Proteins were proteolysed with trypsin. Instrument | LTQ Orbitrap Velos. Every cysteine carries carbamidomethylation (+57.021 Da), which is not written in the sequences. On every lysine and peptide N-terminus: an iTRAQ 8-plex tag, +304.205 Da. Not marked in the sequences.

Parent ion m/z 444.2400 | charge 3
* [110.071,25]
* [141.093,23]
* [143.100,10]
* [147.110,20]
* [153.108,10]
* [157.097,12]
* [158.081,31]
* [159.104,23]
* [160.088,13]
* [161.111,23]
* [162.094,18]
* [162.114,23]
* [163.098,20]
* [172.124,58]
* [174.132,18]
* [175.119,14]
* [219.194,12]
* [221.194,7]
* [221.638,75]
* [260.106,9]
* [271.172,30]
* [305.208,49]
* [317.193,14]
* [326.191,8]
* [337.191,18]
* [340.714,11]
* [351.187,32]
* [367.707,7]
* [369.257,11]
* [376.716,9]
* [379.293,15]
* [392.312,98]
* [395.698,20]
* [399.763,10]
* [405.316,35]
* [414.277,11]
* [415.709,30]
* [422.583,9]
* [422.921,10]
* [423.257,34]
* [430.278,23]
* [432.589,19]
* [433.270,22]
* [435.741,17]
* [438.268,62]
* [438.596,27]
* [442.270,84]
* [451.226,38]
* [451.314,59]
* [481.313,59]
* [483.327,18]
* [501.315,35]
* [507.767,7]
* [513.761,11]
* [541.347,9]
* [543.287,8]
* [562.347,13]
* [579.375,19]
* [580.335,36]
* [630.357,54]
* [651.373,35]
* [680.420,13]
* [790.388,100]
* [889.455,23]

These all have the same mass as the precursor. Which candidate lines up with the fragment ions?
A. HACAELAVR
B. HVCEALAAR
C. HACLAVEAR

The answer is B.

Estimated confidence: fairly high
Matched peaks: immonium H (110.071), y1 (175.119), b1^2 (221.638), b2^2 (271.172), y3 (317.193), b3^2 (351.187), y7^2 (395.698), a1 (414.277), b4^2 (415.709), y4 (430.278), b1 (442.270), b5^2 (451.226), y5 (501.315), b6^2 (507.767), b2 (541.347), b7^2 (543.287), y6 (630.357), y7 (790.388), y8 (889.455)